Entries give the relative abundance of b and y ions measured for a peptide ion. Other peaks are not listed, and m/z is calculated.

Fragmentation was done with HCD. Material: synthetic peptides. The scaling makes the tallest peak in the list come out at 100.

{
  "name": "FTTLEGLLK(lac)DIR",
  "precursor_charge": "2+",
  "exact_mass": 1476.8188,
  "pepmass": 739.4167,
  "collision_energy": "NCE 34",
  "data": [[288.2030, 55, "y2"], [603.3461, 25, "y4"], [716.4301, 34, "y5"], [886.5356, 100, "y7"], [1015.5782, 94, "y8"], [1128.6624, 31, "y9"], [1229.7100, 54, "y10"]]
}

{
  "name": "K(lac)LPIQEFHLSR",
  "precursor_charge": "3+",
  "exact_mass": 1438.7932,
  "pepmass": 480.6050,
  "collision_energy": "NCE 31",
  "data": [[175.1190, 32, "y1"], [256.6506, 4, "y4^2"], [262.1510, 16, "y2"], [314.2074, 24, "b2"], [330.1848, 4, "y5^2"], [375.2350, 22, "y3"], [411.2602, 1, "b3"], [458.7354, 23, "y7^2"], [464.7606, 1, "b7^2"], [512.2939, 16, "y4"], [515.2775, 20, "y8^2"], [524.3442, 1, "b4"], [563.8038, 100, "y9^2"], [620.3458, 4, "y10^2"], [652.4028, 1, "b5"], [659.3624, 25, "y5"], [781.4454, 1, "b6"], [788.4050, 40, "y6"], [916.4636, 59, "y7"], [1029.5476, 15, "y8"]]
}

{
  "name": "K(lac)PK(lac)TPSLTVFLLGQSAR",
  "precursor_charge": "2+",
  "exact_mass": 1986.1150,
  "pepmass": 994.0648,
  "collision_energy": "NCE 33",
  "data": [[175.1190, 9, "y1"], [246.1561, 1, "y2"], [298.1761, 31, "b2"], [333.1881, 3, "y3"], [461.2467, 2, "y4"], [498.2922, 52, "b3"], [518.2681, 11, "y5"], [599.3399, 20, "b4"], [631.3522, 7, "y6"], [694.8984, 2, "y13^2"], [744.4363, 5, "y7"], [891.5047, 11, "y8"], [894.0067, 3, "y16^2"], [990.5731, 8, "y9"], [1091.6207, 15, "y10"], [1204.7048, 6, "y11"], [1291.7368, 8, "y12"], [1388.7897, 100, "y13"], [1489.8373, 25, "y14"], [1689.9534, 9, "y15"], [1787.0061, 1, "y16"]]
}

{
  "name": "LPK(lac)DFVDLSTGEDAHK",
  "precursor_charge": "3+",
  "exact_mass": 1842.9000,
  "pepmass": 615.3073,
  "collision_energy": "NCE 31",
  "data": [[147.1128, 26, "y1"], [178.1080, 2, "y3^2"], [211.1441, 9, "b2"], [284.1717, 44, "y2"], [328.6536, 14, "y6^2"], [355.2088, 24, "y3"], [379.1774, 18, "y7^2"], [386.7156, 3, "b6^2"], [411.2602, 38, "b3"], [422.6934, 11, "y8^2"], [470.2358, 9, "y4"], [479.2354, 4, "y9^2"], [526.2871, 29, "b4"], [536.7489, 1, "y10^2"], [544.2871, 10, "b9^2"], [594.8110, 2, "b10^2"], [599.2784, 12, "y5"], [656.2998, 76, "y6"], [673.3555, 57, "b5"], [757.3475, 64, "y7"], [772.4240, 24, "b6"], [844.3795, 65, "y8"], [849.4045, 1, "b15^2"], [865.9152, 1, "y15^2"], [887.4509, 100, "b7"], [957.4636, 4, "y9"], [1000.5350, 7, "b8"], [1072.4906, 3, "y10"]]
}

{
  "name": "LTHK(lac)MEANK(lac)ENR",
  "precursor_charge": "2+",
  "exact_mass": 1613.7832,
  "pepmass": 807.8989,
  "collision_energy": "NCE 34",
  "data": [[175.1190, 8, "y1"], [215.1390, 2, "b2"], [289.1619, 16, "y2"], [352.1979, 25, "b3"], [418.2045, 5, "y3"], [532.2455, 1, "y8^2"], [552.3140, 19, "b4"], [618.3206, 5, "y4"], [632.3035, 2, "y9^2"], [683.3545, 5, "b5"], [700.8330, 49, "y10^2"], [720.8430, 1, "b11^2"], [732.3635, 13, "y5"], [751.3568, 10, "y11^2"], [803.4006, 31, "y6"], [812.3971, 5, "b6"], [883.4342, 2, "b7"], [932.4432, 43, "y7"], [997.4771, 1, "b8"], [1063.4836, 100, "y8"], [1197.5933, 2, "b9"], [1263.5997, 76, "y9"], [1326.6359, 1, "b10"], [1400.6587, 10, "y10"]]
}

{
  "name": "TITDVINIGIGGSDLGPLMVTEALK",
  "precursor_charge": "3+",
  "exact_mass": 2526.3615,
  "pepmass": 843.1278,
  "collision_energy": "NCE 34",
  "data": [[147.1128, 7, "y1"], [215.1390, 17, "b2"], [260.1969, 4, "y2"], [331.2340, 5, "y3"], [431.2137, 8, "b4"], [460.2766, 3, "y4"], [501.2886, 11, "y9^2"], [530.2820, 8, "b5"], [561.3243, 14, "y5"], [643.3661, 3, "b6"], [660.3926, 11, "y6"], [757.4091, 4, "b7"], [791.4332, 17, "y7"], [870.4931, 9, "b8"], [904.5172, 6, "y8"], [1001.5700, 25, "y9"], [1040.5986, 4, "b10"], [1058.5914, 100, "y10"], [1171.6755, 6, "y11"], [1286.7024, 3, "y12"], [1430.7560, 5, "y14"], [1487.7775, 5, "y15"]]
}